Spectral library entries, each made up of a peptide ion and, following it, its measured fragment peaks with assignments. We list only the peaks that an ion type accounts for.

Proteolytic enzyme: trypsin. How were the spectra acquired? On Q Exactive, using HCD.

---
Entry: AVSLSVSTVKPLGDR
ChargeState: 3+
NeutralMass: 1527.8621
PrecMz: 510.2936
x: [143.117, 171.112, 175.118, 486.775, 557.301, 579.825, 636.364, 679.883, 685.397, 972.544]
h: [999, 446, 210, 111, 224, 276, 79, 484, 117, 161]
assignment: ["a2", "b2", "y1", "y9(2+)", "y5", "y11(2+)", "y12(2+)", "y13(2+)", "y6", "y9"]
Est. probability: 0.95